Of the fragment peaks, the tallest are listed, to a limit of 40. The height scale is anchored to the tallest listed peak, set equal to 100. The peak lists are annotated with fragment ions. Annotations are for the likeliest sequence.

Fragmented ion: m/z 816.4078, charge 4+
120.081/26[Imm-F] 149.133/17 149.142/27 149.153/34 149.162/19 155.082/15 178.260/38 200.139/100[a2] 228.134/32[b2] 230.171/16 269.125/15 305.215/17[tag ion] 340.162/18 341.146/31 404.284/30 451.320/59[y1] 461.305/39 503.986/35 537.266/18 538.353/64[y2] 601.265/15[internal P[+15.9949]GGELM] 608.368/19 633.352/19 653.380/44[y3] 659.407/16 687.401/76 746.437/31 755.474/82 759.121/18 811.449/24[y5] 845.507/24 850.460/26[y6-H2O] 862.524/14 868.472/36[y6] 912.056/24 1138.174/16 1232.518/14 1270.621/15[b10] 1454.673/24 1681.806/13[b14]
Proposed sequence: NIFSFYLNRDPEGQP[+15.9949]GGELMLGGTDSK[+304.2071]
Certainty: 60%
Alternative assignments: NIFSFYLNRDPEGQPGGELM[+15.9949]LGGTDSK[+304.2071] (25%)
The site of the modification is ambiguous.

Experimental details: Source organism: Mus musculus. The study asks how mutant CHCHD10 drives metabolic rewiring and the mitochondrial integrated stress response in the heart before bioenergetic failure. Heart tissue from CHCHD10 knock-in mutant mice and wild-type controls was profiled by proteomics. Recorded for this sample: material: heart. The digestion used trypsin. Acquired on Orbitrap Fusion Lumos with HCD.